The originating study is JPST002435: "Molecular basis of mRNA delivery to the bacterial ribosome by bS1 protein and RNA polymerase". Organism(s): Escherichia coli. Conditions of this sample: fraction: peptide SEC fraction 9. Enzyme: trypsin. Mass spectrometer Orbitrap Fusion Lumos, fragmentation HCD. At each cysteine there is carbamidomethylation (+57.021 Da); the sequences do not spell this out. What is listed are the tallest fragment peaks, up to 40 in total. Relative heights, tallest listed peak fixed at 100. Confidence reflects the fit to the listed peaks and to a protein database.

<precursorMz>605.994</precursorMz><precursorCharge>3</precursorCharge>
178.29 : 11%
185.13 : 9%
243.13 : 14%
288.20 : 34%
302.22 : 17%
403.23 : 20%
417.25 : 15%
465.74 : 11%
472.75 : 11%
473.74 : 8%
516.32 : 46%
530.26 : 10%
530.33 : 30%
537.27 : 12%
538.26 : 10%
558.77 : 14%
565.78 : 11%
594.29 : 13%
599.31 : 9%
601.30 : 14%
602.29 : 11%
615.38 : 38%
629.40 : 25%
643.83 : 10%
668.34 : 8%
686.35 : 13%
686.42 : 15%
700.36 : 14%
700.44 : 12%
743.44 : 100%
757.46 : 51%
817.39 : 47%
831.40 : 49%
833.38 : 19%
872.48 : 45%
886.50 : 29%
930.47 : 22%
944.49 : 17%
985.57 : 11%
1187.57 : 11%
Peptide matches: not identified
Measured neutral mass: 1814.960 Da